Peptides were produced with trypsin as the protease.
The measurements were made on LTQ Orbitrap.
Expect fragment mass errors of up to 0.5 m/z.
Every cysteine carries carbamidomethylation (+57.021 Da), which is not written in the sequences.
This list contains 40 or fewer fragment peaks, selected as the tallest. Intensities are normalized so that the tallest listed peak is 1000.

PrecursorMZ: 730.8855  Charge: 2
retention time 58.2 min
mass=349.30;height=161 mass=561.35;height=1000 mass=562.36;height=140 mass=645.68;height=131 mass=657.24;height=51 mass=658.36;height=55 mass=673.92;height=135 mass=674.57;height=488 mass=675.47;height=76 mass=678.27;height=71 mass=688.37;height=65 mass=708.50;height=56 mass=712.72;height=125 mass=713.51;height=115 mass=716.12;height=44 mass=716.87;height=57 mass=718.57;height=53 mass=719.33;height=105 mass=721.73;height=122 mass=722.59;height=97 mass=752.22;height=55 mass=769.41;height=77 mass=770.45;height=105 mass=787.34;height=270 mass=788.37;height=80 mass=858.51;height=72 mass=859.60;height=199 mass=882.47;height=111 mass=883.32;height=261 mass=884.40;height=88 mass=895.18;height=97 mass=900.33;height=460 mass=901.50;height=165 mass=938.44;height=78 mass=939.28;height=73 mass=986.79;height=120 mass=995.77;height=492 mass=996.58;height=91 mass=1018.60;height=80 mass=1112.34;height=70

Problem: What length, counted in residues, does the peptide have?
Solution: Residue count: 14.

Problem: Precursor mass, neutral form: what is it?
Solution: Subtract 1.00728 from the m/z and multiply the result by 2: 1459.756 Da.

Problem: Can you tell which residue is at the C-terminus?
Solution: Residue: arginine (R).

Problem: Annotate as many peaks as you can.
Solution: y3 +PAR[Label:13C(6)] at 349.30 | y5 +PD at 561.35 | y6 +L at 674.57 | y8 +AL at 858.51 | y9 +C at 1018.60 | b9 at 900.33 | b9-18 at 882.47 | b9-17 at 883.32 | b8-17 or y7-17 at 770.45 | b8 or y7 at 787.34 | parent-18^2 at 721.73 | y5 iso1 at 562.36 | y6 iso1 at 675.47 | b9-17 iso1 at 884.40 | b9 iso1 at 901.50

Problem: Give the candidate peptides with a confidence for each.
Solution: GLSNACALLPDPAR[Label:13C(6)], 99%